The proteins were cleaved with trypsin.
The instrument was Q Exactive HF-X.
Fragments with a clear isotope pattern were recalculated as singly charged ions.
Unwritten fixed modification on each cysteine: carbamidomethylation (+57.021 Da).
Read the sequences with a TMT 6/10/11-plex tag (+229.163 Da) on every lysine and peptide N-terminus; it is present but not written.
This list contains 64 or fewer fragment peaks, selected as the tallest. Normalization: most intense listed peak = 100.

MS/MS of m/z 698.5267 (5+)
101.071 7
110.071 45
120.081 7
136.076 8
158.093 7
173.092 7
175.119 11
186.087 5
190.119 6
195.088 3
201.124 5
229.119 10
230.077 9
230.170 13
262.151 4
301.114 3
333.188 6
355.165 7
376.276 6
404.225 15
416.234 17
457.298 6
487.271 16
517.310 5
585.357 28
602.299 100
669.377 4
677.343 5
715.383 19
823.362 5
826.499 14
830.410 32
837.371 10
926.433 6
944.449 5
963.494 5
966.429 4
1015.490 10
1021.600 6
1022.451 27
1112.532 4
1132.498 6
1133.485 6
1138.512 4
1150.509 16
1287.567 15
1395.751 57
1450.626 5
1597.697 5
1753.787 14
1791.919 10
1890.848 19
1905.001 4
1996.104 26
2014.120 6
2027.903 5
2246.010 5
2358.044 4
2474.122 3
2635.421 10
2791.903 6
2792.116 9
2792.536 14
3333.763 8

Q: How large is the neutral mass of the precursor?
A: 3487.597 Da. Working: subtract the proton mass 1.00728 from the m/z, then multiply by 5.

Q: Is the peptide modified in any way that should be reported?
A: No.

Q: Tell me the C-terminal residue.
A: Arginine, R.

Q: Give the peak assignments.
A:
175.119: y1 +R
262.151: y2 +S
333.188: y3 +A
404.225: y4 +A
517.310: y5 +I
677.343: y6 +C
837.371: y7 +C
1022.451: y9 +GQ
1150.509: y10 +Q
1287.567: y11 +H
1450.626: y12 +Y
1597.697: y13 +F
1753.787: y15 +GV
1890.848: y16 +H
2027.903: y17 +H
2246.010: y19 +FA
2474.122: y21 +VE
416.234: b2 +AD
487.271: b3 +A
602.299: b4 +D
715.383: b5 +L
830.410: b6 +D
944.449: b7 +N
1015.490: b8 +A
158.093: y1-NH3
1132.498: y10-H2O
1133.485: y10-NH3
2358.044: y20-NH3
186.087: internal-NA
195.088: internal-HG
201.124: internal-DL-CO
229.119: internal-DL
230.077: internal-DN
301.114: internal-DNA
101.071: immonium Q
110.071: immonium H
120.081: immonium F
136.076: immonium Y
230.170: tag ion

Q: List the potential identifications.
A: ADADLDNAVEFAHHGVFYHQGQCCIAASR
Reliability: high, 99%

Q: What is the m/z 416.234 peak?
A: The annotation at m/z 416.234 is b2, which stands for the first 2 residues (AD), charge 1+.